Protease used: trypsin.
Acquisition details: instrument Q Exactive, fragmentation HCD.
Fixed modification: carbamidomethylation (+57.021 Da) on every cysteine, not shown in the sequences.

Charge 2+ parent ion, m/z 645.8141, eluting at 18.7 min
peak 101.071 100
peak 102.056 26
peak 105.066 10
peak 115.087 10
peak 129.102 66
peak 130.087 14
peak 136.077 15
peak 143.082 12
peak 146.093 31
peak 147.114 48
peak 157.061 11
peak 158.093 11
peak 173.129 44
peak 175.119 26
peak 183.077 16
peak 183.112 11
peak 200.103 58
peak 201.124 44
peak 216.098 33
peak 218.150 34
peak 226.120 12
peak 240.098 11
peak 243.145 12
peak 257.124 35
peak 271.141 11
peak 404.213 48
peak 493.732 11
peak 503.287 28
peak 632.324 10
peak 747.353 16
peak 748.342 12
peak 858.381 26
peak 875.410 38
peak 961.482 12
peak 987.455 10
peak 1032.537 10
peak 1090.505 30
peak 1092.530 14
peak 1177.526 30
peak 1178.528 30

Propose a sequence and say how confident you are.
ISSQQDEVGEAK
Conf.: almost certain
Close rivals: none

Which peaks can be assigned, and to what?
147.114  y1
218.150  y2
404.213  y4
503.287  y5
632.324  y6
747.353  y7
875.410  y8
1090.505  y10
1177.526  y11
201.124  b2
129.102  y1-H2O
130.087  y1-NH3
858.381  y8-NH3
493.732  y9-NH3++
183.112  b2-H2O
173.129  a2
216.098  internal-SQ
257.124  internal-QQ
101.071  immonium Q
102.056  immonium E
1178.528  y11 isotope

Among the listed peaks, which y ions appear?
y1, y2, y4, y5, y6, y7, y8, y10 and y11.

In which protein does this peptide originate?
Calnexin (D9Q98_002350, A0A9D4TXE9), residues 484 to 495.

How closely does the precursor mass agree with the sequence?
The calculated m/z comes out at 645.8122, for an error of +2.9 ppm.

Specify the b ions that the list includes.
b2.